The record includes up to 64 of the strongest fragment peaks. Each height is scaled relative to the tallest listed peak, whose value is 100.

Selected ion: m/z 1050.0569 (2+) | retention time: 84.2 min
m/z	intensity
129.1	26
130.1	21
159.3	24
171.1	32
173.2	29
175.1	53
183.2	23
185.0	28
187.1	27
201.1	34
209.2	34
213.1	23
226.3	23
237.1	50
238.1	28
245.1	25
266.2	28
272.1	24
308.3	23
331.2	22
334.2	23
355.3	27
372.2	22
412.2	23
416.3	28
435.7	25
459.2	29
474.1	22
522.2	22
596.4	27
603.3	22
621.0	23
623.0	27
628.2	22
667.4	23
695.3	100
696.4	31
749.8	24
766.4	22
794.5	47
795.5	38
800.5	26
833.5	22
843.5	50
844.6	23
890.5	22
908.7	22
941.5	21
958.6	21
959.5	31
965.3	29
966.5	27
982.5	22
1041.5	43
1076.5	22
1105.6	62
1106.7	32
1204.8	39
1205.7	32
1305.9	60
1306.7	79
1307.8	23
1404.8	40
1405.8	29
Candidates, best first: {"VAAGMGAHVTVFDLNINTLR": "90%"}
Modified residues: none
Monoisotopic mass: 2098.0993 Da
Cleavages seen: 8 of 19
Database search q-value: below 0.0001
Observed mass: 2098.099 Da
Assignments:
129.1	26	?
130.1	21	?
159.3	24	?
171.1	32	b2
173.2	29	?
175.1	53	y1
183.2	23	?
185.0	28	?
187.1	27	?
201.1	34	?
209.2	34	?
213.1	23	?
226.3	23	?
237.1	50	?
238.1	28	?
245.1	25	?
266.2	28	?
272.1	24	?
308.3	23	?
331.2	22	?
334.2	23	?
355.3	27	?
372.2	22	y3-NH3
412.2	23	b5-H2O
416.3	28	?
435.7	25	?
459.2	29	a6
474.1	22	?
522.2	22	?
596.4	27	?
603.3	22	?
621.0	23	?
623.0	27	?
628.2	22	?
667.4	23	a8
695.3	100	b8
696.4	31	b8 iso1
749.8	24	?
766.4	22	a9
794.5	47	b9
795.5	38	?
800.5	26	?
833.5	22	?
843.5	50	y7
844.6	23	y7 iso1
890.5	22	?
908.7	22	?
941.5	21	y8-NH3
958.6	21	y8
959.5	31	?
965.3	29	y18(2+)
966.5	27	?
982.5	22	?
1041.5	43	parent-H2O(2+)
1076.5	22	?
1105.6	62	y9
1106.7	32	y9 iso1
1204.8	39	y10
1205.7	32	y10 iso1
1305.9	60	y11
1306.7	79	?
1307.8	23	?
1404.8	40	y12
1405.8	29	y12 iso1

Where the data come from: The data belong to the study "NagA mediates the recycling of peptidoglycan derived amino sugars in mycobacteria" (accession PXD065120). The biological source of the sample is Mycolicibacterium smegmatis. Conditions of this sample: material: whole cells; medium: Middlebrook 7H9; time: mid-exponential phase (OD600 0.8); genotype: wild type. Digestion was done with trypsin. Acquired on Orbitrap Fusion. Low-resolution MS/MS; allow 0.5 m/z on fragment masses.